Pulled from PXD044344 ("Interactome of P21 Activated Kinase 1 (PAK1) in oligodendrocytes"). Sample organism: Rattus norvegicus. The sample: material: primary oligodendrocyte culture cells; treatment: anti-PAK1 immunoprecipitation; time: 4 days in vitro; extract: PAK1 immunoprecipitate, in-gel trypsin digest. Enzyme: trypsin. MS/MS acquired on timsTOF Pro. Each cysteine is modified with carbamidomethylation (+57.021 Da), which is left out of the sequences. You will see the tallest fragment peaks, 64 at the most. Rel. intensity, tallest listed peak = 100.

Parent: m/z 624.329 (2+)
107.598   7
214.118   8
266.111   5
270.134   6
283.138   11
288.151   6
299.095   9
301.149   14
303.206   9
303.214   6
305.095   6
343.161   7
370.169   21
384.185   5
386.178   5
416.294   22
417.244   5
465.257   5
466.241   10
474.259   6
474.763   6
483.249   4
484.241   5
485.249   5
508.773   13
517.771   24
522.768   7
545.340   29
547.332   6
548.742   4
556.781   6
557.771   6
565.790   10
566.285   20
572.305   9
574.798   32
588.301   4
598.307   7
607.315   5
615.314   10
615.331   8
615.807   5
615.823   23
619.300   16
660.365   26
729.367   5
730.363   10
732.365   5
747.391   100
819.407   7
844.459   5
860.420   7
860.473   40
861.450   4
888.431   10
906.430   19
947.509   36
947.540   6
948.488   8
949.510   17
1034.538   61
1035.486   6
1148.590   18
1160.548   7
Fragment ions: {"y6": 747.391, "y9": 1034.538, "y7": 860.473, "y8": 947.509, "y10(2+)": 574.798, "y4": 545.340, "y5": 660.365, "y9(2+)": 517.771, "prec-17(2+)": 615.823, "y3": 416.294, "b4-18": 370.169, "y10-17(2+)": 566.285, "y10": 1148.590, "b3": 301.149, "y9-18(2+)": 508.773, "b3-18": 283.138, "y6-17": 730.363, "y10-18(2+)": 565.790, "prec-18(2+)": 615.331, "b2": 214.118, "y2": 303.214, "y8(2+) 13C": 474.763, "y8(2+)": 474.259, "y8-18(2+)": 465.257, "b5-17": 484.241, "b5-18": 483.249, "b6": 588.301}
Possible sequences:
- VNSSLSDELRK (99%)
PTMs: none; Chemical formula: C51H90N16O20; Theoretical neutral mass: 1246.6517 Da; Intensity explained: 67%; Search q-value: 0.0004; Protein match: ARF GTPase-activating protein GIT1 (Git1, Q9Z272); Precursor neutral mass: 1246.643 Da; Order taken from the database: R10-K11